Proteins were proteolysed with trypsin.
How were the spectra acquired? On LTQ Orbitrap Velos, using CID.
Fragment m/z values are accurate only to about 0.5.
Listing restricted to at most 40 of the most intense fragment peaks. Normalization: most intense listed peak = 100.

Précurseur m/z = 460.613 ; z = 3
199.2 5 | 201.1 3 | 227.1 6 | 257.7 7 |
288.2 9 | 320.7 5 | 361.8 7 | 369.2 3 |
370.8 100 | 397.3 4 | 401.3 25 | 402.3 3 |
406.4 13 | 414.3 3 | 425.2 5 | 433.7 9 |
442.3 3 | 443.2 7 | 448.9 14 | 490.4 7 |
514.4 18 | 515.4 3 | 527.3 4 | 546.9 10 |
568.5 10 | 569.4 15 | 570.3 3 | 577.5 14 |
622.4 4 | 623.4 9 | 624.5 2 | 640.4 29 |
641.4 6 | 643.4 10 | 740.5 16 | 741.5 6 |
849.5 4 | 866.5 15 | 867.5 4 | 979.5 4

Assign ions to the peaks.
199.2 a2, 201.1 y3 2+, 227.1 b2, 257.7 y4 2+, 288.2 y2, 320.7 b6 2+, 361.8 y6-H2O 2+, 369.2 b7 2+, 370.8 y6 2+, 397.3 y7-H2O 2+, 401.3 y3, 402.3 y3 isotope, 406.4 y7 2+, 433.7 b8 2+, 490.4 b9 2+, 514.4 y4, 515.4 y4 isotope, 546.9 b10 2+, 568.5 y10-H2O 2+, 569.4 b5, 570.3 b5 isotope, 577.5 y10 2+, 622.4 b6-H2O, 623.4 b6-NH3, 624.5 b6-NH3 isotope, 640.4 b6, 641.4 b6 isotope, 643.4 y5, 740.5 y6, 741.5 y6 isotope, 849.5 b8-NH3, 866.5 b8, 867.5 b8 isotope, 979.5 b9

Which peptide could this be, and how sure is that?
LLDLNAPEIIIR
Estimated confidence: near certain

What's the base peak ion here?
That's y6 2+ at m/z 370.8, in other words the last 6 residues (PEIIIR), charge 2+.